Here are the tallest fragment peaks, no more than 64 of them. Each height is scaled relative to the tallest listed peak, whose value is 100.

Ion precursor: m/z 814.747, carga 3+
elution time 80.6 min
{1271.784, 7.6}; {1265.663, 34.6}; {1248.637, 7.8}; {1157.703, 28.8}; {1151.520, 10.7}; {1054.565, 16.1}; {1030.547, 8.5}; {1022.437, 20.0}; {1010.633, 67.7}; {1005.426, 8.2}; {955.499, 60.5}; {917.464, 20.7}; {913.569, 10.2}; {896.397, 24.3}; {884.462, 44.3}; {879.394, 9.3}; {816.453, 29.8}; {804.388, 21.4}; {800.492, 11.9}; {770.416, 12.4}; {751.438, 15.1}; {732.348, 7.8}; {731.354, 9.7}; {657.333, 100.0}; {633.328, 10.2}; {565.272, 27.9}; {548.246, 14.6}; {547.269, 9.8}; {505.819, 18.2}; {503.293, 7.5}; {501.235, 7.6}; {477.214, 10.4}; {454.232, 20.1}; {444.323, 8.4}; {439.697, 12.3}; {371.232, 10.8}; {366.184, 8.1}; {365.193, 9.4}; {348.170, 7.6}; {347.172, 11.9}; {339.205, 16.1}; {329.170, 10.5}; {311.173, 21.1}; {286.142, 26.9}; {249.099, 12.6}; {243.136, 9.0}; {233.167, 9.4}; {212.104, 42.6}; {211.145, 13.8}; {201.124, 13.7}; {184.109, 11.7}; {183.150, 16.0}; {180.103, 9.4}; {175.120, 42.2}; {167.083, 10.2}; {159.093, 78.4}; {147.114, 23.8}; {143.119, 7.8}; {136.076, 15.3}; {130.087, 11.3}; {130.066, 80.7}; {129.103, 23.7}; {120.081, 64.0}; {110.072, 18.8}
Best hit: LGDIEEFILM(ox)PNVANLPNVGDR
Probability: 0.99
Elemental formula: C107H172N28O35S; Explained intensity: 38%; Observed mass: 2441.219 Da
Annotated peaks: 657.333: y6 | 120.081: imm. F | 955.499: y9 | 884.462: y8 | 175.120: y1 | 1265.663: y12 | 286.142: b3 | 804.388: b7 | 311.173: internal PNV | 917.464: b8 | 1054.565: y10 | 770.416: y7 | 347.172: y3 | 329.170: y6^2 | 633.328: y12^2 | 1030.547: b9 | 143.119: a2 | 1248.637: y12-NH3
Likely interfering peptide: QHVEAPSM(ox)WSIFPLQDLLALK [z=3] - 147.114: y1 | 365.193: b3 | 444.323: y4 | 565.272: b5 | 800.492: y7 | 896.397: b8 | 913.569: y8 | 1010.633: y9 | 1157.703: y10

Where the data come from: The digest was prepared with trypsin. Peptides were fragmented with HCD.